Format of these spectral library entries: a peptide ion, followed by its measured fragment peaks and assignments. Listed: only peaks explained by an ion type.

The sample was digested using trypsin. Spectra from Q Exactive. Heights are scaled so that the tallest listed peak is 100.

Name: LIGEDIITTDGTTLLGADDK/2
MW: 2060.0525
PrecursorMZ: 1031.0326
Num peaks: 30
129.10 10 y1-H2O
147.11 9 y1
171.11 11 int IG
187.07 21 int GE
199.18 100 a2
201.12 30 int DI-CO
215.14 8 int IT
227.18 55 b2
229.12 18 int DI
262.14 26 y2
284.20 11 b3
302.10 67 int GED
342.20 19 int DII
415.18 63 int IGED
448.20 8 y4
500.27 28 a5
505.22 83 y5
510.26 9 b5-H2O
528.27 50 b5
613.35 13 a6
618.30 46 y6
641.35 11 b6
654.31 14 y13 2+
731.39 26 y7
990.51 47 y10
1105.53 13 y11
1206.57 15 y12
1289.61 10 y13-H2O
1307.63 49 y13
1420.70 24 y14
Probability correct: 99%

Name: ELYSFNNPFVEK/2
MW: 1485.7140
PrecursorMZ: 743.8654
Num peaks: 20
102.05 19 a1
120.08 47 immonium F
129.10 42 y1-H2O
130.09 16 y1-NH3
136.08 100 immonium Y
147.11 20 y1
201.12 14 int VE-CO
215.14 71 a2
217.13 4 int PF-CO
225.12 5 b2-H2O
229.09 4 int NN
229.12 7 int VE
243.13 24 b2
245.13 5 int PF
258.14 8 y2-H2O
262.12 5 int FN
276.15 7 y2
375.22 5 y3
619.34 23 y5
994.50 7 y8
Probability correct: 99%

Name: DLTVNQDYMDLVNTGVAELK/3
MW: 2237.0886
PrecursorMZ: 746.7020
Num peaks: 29
101.07 12 immonium Q
102.06 9 immonium E
104.05 25 immonium M
129.10 18 y1-H2O
130.09 10 y1-NH3
136.08 48 immonium Y
147.11 31 y1
201.09 16 int AE
201.12 100 a2
214.12 8 int VN
216.10 22 int NT
228.13 9 int GVA
229.12 48 b2
243.11 16 int NQ
247.07 14 int MD
260.20 29 y2
273.12 9 int NTG
312.15 53 b3-H2O
330.16 22 b3
358.13 25 int NQD
371.23 18 y3-H2O
389.24 10 y3
411.22 10 b4-H2O
460.27 29 y4
616.36 20 y6
717.41 25 y7
814.43 19 y8-NH3
831.45 66 y8
930.52 10 y9
Probability correct: 99%

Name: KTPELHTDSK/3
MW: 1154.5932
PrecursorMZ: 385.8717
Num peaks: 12
110.07 35 immonium H
129.10 100 y1-H2O
130.09 15 y1-NH3
147.11 12 y1
213.12 5 b2-NH3
216.13 4 y2-H2O
234.14 39 y2
354.14 7 int HTD
450.22 11 y4
587.28 4 y5
829.40 7 y7
926.45 8 y8
Probability correct: 99%

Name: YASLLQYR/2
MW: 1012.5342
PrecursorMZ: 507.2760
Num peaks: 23
84.05 4 immonium Q-NH3
86.10 32 immonium L/I
101.07 6 immonium Q
136.08 100 immonium Y
158.09 4 y1-NH3
173.13 13 int SL-CO
175.12 15 y1
201.12 6 int SL
207.11 51 a2
235.11 19 b2
242.15 5 int LQ
304.13 10 b3-H2O
321.16 6 y2-NH3
322.14 6 b3
338.18 8 y2
449.21 5 y3-NH3
466.24 17 y3
562.30 3 y4-NH3
579.33 43 y4
692.41 22 y5
779.44 99 y6
832.47 5 y7-H2O
850.48 33 y7
Probability correct: 99%